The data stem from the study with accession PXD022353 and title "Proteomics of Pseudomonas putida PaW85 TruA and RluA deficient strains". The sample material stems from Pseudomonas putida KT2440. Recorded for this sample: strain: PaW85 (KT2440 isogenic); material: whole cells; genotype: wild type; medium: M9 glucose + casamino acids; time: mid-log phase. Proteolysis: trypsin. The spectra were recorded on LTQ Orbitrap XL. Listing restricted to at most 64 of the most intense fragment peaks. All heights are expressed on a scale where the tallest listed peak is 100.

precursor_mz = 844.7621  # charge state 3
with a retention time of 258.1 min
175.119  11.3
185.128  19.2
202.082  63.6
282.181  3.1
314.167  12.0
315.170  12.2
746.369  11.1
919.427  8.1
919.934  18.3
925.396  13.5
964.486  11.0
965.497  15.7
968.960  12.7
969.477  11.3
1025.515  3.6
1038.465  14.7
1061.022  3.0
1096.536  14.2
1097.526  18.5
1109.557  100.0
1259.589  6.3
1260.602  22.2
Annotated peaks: y1 +R at 175.119; y5 at 746.369; y16^2 at 919.427; y17^2 +V at 968.960; y18^2 +L at 1025.515; y19^2 +A at 1061.022; y20^2 +P at 1109.557; b2 +SN at 202.082; b3 +I at 315.170; internal AL at 185.128; internal IPA at 282.181
Peptide candidates:
1. SNIPALVMSAISMVGVTDHYDRR, probability 0.45
2. SNIPAIVMSAISMVGVTDHYDRR, probability 0.45
Leucine and isoleucine cannot be told apart here.
Observed mass: 2531.264 Da